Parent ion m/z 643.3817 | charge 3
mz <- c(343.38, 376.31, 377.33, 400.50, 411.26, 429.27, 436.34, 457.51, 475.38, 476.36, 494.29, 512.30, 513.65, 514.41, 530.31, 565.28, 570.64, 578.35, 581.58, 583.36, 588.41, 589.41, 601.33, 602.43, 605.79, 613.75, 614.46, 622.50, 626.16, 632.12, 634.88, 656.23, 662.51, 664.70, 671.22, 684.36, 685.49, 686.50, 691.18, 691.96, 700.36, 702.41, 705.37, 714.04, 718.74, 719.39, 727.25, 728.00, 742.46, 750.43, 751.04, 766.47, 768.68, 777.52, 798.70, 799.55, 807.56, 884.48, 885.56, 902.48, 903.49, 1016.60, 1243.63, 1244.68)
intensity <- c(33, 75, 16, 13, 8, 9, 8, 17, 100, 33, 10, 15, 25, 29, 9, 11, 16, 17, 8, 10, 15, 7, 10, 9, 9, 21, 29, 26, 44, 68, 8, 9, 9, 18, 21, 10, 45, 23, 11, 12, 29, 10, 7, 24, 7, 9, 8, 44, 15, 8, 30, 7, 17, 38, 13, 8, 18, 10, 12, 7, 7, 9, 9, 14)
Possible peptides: {"ESVLTATSILNNPIVK[TMT6plex]": "confident"}
Mods: a TMT 6/10/11-plex tag on K16 | Precursor mass error: +2.1 ppm | Bonds covered: 11 of 15 | Protein match: DBIRD complex subunit ZNF326 (ZNF326, Q5BKZ1) | Protein's organism: Homo sapiens | Stretches of unproven order: E1-L4, L10-N11
Peak labels:
376.31,y(1)
475.38,y(2)
588.41,y(3)
685.49,y(4)
343.38,y(4)²⁺
400.50,y(5)²⁺
570.64,y(8)²⁺
664.70,y(10)²⁺
700.36,y(11)²⁺
750.43,y(12)²⁺
429.27,b(4)
530.31,b(5)
601.33,b(6)
702.41,b(7)
902.48,b(9)
565.28,b(11)²⁺
1243.63,b(12)
622.50,b(12)²⁺
671.22,b(13)²⁺
727.25,b(14)²⁺
411.26,b(4)-H2O
512.30,b(5)-H2O
583.36,b(6)-H2O
684.36,b(7)-H2O
884.48,b(9)-H2O
457.51,y(6)²⁺ or y(2)-H2O
377.33,y(1) M+1
476.36,y(2) M+1
589.41,y(3) M+1
686.50,y(4) M+1

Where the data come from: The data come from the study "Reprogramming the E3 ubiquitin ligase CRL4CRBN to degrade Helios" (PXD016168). The sample was prepared from Homo sapiens. The sample: run type: fraction series; strain: Jurkat; material: cells; health: T-cell acute lymphoblastic leukemia cell line; time: 4 hours; tmt channels: vehicle (DMSO) x3, ALV1 1 µM, ALV2 1 µM; fraction: 9. Proteolytic enzyme: trypsin. The instrument in this experiment was Orbitrap Fusion Lumos; ions were fragmented by CID. Low-resolution MS/MS; allow 0.5 m/z on fragment masses.